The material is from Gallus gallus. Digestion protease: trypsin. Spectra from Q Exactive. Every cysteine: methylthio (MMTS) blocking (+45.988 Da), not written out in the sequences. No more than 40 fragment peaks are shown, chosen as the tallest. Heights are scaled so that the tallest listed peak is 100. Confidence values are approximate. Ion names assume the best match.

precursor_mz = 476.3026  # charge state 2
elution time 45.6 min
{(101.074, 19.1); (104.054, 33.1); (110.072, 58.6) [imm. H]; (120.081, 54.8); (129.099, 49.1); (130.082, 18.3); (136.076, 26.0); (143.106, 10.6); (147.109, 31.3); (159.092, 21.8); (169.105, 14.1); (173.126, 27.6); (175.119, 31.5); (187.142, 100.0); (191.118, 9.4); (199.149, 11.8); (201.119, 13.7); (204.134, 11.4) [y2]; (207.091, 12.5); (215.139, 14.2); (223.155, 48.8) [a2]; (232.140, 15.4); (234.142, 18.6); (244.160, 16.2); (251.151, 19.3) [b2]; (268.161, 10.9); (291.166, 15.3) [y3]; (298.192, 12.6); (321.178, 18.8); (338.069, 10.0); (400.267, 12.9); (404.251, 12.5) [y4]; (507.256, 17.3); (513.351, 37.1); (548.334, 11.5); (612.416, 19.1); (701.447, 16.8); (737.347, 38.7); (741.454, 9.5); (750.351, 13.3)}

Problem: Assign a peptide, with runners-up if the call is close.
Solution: HIVVVLSGK [0.99]

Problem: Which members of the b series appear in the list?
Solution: b2.

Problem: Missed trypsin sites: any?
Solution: No site was missed.

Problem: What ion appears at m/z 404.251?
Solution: Peak m/z 404.251 -> y4: the last 4 residues (LSGK), charge 1+.

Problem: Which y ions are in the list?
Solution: y2, y3 and y4.